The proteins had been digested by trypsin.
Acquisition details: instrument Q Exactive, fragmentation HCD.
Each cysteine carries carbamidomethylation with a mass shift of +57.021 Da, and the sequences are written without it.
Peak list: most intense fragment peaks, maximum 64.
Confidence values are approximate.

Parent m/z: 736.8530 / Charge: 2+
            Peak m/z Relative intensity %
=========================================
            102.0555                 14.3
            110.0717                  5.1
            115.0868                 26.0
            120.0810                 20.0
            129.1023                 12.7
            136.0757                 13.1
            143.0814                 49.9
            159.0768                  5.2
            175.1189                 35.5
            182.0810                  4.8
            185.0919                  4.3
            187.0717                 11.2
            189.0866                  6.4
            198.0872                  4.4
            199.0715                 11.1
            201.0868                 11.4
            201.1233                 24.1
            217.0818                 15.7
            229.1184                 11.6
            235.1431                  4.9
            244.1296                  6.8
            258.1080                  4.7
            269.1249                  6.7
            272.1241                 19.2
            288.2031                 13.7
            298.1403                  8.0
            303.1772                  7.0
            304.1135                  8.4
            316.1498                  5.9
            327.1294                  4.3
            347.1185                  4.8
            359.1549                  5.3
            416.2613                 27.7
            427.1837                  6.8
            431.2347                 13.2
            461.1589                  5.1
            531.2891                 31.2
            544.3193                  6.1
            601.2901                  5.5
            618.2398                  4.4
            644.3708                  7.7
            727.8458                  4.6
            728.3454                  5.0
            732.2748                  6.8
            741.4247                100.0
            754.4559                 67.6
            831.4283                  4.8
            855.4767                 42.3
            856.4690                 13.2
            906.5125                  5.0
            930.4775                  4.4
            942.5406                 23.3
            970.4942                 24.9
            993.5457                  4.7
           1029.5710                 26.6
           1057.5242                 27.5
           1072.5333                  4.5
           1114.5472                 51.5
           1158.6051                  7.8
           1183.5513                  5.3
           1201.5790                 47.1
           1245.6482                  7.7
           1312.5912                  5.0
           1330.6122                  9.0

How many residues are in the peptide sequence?
The peptide is 14 residues long.

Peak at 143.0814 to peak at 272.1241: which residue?
Subtraction gives 129.0427, which matches the residue mass of glutamate (E) (129.0426).

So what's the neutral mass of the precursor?
1471.691 Da, obtained as 2 × (m/z − 1.00728).

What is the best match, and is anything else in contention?
AAESGSDNPLDQLR
Confidence: almost certain
Also possible: none in contention

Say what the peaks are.
175.1189 y1
288.2031 y2
416.2613 y3
531.2891 y4
644.3708 y5
741.4247 y6
855.4767 y7
970.4942 y8
1057.5242 y9
1114.5472 y10
1201.5790 y11
601.2901 y11++
1330.6122 y12
143.0814 b2
272.1241 b3
359.1549 b4
618.2398 b7
732.2748 b8
115.0868 a2
244.1296 a3
727.8458 parent-H2O++
728.3454 parent-NH3++
189.0866 internal ES-CO
199.0715 internal ES-H2O
201.0868 internal AE
217.0818 internal ES
327.1294 internal DNP
347.1185 internal SGSD
102.0555 imm E
Probably co-isolated: DLSESSTPLLQQR, charge 2, m/z 737.38; its peaks: b2 229.1184, y2 303.1772, b3 316.1498, y3 431.2347, y4 544.3193, y6 754.4559, y8 942.5406, y9 1029.5710, y10 1158.6051, y11 1245.6482